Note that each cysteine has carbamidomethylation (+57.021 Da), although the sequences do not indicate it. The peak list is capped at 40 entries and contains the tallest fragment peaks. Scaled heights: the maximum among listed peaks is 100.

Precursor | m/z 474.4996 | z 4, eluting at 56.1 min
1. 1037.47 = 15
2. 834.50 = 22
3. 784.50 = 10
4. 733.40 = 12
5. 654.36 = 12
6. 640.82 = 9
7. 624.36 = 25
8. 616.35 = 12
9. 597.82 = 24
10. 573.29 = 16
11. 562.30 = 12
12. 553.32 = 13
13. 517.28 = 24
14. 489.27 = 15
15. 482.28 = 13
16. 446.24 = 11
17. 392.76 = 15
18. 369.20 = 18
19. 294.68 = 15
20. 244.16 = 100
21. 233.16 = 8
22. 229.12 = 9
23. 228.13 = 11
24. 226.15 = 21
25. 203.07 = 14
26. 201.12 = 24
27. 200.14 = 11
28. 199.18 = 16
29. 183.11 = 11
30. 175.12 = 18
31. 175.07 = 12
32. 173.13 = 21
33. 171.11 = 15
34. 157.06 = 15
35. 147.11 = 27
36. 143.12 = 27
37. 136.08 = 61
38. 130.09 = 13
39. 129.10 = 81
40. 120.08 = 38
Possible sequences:
1) SDLNPADGKYPIAALGHR | very likely, 90%
PTMs: none
Formula: C83H131N25O26
Calculated monoisotopic mass: 1893.9697 Da
Error: -0.2 ppm
Intensity explained: 26%
Bonds covered: 8 of 17
Fragment annotation:
- immonium Y, 136.08
- a2, 175.07
- y1, 175.12
- b2, 203.07
- y3, 369.20
- y4, 482.28
- y14+++, 489.27
- y5, 553.32
- y6, 624.36
- y14++, 733.40
- y8, 834.50

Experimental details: The protein sample was treated with trypsin for digestion. Fragmentation was carried out by HCD.